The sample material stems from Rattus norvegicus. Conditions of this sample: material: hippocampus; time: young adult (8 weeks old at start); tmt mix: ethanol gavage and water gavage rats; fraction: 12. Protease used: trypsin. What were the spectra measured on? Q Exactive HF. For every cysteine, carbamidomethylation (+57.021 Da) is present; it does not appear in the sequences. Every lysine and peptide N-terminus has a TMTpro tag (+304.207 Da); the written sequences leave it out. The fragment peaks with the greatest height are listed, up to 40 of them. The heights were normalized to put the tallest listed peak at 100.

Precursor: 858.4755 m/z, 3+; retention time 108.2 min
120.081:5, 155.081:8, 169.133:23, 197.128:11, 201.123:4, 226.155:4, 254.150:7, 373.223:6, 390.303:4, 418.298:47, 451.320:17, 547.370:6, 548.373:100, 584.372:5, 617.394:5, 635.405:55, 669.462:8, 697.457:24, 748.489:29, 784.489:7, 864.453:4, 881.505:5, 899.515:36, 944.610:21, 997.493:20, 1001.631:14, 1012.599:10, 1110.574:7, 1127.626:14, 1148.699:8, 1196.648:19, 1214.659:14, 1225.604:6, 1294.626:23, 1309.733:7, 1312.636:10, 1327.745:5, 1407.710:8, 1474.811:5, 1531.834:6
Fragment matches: 451.320 -> y1+; 548.373 -> y2+; 635.405 -> y3+; 748.489 -> y4+; 944.610 -> y6+; 1001.631 -> y7+; 1148.699 -> y8+; 418.298 -> b1+; 997.493 -> b6+; 1110.574 -> b7+; 1225.604 -> b8+; 1312.636 -> b9+; 617.394 -> y3-H2O+; 584.372 -> b3-H3PO4+; 697.457 -> b4-H3PO4+; 784.489 -> b5-H3PO4+; 864.453 -> b5-H2O+; 899.515 -> b6-H3PO4+; 1012.599 -> b7-H3PO4+; 1127.626 -> b8-H3PO4+; 1214.659 -> b9-H3PO4+; 1294.626 -> b9-H2O+; 1327.745 -> b10-H3PO4+; 1407.710 -> b10-H2O+; 1474.811 -> b11-H3PO4+; 1531.834 -> b12-H3PO4+; 390.303 -> a1+; 155.081 -> GP internal; 169.133 -> PV-CO internal; 197.128 -> PV internal; 201.123 -> IS internal; 254.150 -> GPV internal; 120.081 -> immonium F
ID: LPS(+79.97)ISDLDSIFGPVLSPK, 95%
Mods: phosphorylation on S3 | Elemental formula: C103[13C]14H192N21[15N]4O36P | Monoisotopic mass: 2572.4051 Da | Error: -0.1 ppm | Share of listed intensity explained: 91% | Stretches of unproven order: P2-D6, P13-V14